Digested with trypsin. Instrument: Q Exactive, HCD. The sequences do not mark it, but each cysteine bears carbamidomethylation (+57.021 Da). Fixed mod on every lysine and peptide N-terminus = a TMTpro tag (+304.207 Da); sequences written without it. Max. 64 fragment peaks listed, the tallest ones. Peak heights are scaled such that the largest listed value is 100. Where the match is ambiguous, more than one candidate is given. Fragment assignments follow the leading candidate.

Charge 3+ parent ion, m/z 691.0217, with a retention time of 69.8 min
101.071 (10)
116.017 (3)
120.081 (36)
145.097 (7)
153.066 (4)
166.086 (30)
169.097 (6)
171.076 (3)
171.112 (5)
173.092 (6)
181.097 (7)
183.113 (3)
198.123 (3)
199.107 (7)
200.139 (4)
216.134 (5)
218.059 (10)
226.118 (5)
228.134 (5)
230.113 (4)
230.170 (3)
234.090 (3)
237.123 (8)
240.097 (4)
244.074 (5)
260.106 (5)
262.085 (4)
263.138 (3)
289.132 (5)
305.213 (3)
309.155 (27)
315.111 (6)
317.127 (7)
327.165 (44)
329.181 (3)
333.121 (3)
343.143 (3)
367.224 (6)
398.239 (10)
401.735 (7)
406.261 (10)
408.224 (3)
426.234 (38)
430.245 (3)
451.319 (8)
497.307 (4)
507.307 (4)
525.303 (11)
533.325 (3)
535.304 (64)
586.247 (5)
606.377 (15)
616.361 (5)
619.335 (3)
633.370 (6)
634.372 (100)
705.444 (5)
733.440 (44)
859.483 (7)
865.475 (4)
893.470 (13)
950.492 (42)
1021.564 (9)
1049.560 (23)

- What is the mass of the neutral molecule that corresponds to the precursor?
  The neutral mass is 2070.043 Da, from (m/z − 1.00728) × 3.

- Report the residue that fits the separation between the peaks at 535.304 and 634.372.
  They sit 99.068 apart, and that matches valine (V) (residue mass 99.068).

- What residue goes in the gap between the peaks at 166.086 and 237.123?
  The residue matching the gap of 71.037 is alanine (A), residue mass 71.037.

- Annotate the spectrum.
  166.086 is y1, 237.123 is y2, 406.261 is b1, 535.304 is b2, 634.372 is b3, 733.440 is b4, 893.470 is b5, 950.492 is b6, 1049.560 is b7, 616.361 is b3-H2O, 507.307 is a2, 606.377 is a3, 705.444 is a4, 865.475 is a5, 1021.564 is a7, 145.097 is TA-CO internal, 171.112 is PT-CO internal, 173.092 is TA internal, 181.097 is PT-H2O internal, 199.107 is PT internal, 200.139 is QV-CO internal, 218.059 is CG internal, 228.134 is QV internal, 230.113 is TQ internal, 234.090 is CT-CO internal, 244.074 is CT-H2O internal, 260.106 is VC internal, 262.085 is CT internal, 309.155 is PTQ-H2O internal, 315.111 is CTA-H2O internal, 317.127 is VCG internal, 327.165 is PTQ internal, 329.181 is TQV internal, 333.121 is CTA internal, 426.234 is VPTQ internal, 525.303 is PTQVV internal, 101.071 is Imm-Q, 120.081 is Imm-F, 305.213 is tag ion

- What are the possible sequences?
  TEVVCGVPTQVVCTAF (confidence 99%)

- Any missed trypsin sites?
  No, none.

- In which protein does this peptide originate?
  Proteasome assembly chaperone 3 (PSMG3, Q9BT73), residues 13 to 28.

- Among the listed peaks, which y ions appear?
  y1 and y2.